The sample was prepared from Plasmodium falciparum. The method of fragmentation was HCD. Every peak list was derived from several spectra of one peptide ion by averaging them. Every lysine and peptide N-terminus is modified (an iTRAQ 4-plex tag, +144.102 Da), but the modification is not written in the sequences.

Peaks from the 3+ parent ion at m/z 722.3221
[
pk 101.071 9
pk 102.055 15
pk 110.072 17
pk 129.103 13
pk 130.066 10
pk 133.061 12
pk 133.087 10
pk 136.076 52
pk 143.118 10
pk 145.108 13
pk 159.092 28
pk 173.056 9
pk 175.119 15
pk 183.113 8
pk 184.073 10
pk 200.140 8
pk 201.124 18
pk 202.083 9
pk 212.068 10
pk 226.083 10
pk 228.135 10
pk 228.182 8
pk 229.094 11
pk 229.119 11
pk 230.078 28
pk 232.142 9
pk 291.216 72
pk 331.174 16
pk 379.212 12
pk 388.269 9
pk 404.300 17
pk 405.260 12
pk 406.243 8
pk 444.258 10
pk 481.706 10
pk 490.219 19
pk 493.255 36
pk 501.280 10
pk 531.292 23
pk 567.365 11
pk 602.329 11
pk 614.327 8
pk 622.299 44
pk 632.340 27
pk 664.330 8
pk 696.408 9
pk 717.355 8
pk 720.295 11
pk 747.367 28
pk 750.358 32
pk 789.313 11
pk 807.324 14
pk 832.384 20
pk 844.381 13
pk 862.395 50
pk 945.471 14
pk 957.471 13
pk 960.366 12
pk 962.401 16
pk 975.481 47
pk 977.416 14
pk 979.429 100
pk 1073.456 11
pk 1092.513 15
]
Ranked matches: {"SFNEQNDILDDTSLSS(ph)R": "weak", "SFNEQNDILDDTSLS(ph)SR": "very weak"}
These differ only in where the modification sits.
Identified fragments for the leading candidate:
m/z 979.429: b7
m/z 862.395: y8-H3PO4
m/z 975.481: y9-H3PO4
m/z 622.299: b4
m/z 493.255: b3
m/z 750.358: b5
m/z 230.078: ND internal
m/z 747.367: y7-H3PO4
m/z 632.340: y6-H3PO4
m/z 531.292: y5-H3PO4
m/z 201.124: SL internal
m/z 962.401: b7-NH3
m/z 331.174: y3-H3PO4
m/z 1092.513: b8
m/z 175.119: y1
m/z 102.055: E immonium
m/z 145.108: intact tag
m/z 379.212: b2
m/z 960.366: y8
m/z 1073.456: y9
m/z 229.119: DI internal
m/z 444.258: y4-H3PO4
m/z 202.083: ND-CO internal
m/z 101.071: Q immonium
m/z 232.142: b1
m/z 183.113: SL-H2O internal